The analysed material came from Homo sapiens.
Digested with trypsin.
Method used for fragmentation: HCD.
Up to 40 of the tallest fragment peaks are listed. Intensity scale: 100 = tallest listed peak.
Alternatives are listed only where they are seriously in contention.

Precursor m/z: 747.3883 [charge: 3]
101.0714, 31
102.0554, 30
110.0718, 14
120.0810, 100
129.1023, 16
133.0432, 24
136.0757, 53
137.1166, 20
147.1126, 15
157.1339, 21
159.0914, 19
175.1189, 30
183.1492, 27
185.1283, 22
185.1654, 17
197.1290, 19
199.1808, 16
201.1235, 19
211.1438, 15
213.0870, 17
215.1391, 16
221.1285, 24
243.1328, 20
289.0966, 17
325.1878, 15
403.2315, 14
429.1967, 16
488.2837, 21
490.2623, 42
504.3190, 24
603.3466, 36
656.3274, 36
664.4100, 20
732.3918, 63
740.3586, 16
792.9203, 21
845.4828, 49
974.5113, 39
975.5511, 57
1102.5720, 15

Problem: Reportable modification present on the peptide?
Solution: Modifications to report: none.

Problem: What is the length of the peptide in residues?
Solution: Residue count: 20.

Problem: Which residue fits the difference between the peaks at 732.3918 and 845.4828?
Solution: The gap is 113.0910, which matches leucine or isoleucine (L/I), residue mass 113.0841.

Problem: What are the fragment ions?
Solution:
m/z 175.1189: y1+
m/z 403.2315: y3+
m/z 490.2623: y4+
m/z 603.3466: y5+
m/z 732.3918: y6+
m/z 845.4828: y7+
m/z 974.5113: y8+
m/z 1102.5720: y9+
m/z 792.9203: y14++
m/z 185.1283: b2+
m/z 429.1967: b4+
m/z 656.3274: b6+
m/z 157.1339: a2+
m/z 325.1878: LNP internal
m/z 101.0714: Q immonium
m/z 102.0554: E immonium

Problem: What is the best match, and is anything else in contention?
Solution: LADELNPLNASQEIELSLDR (prob. 0.99)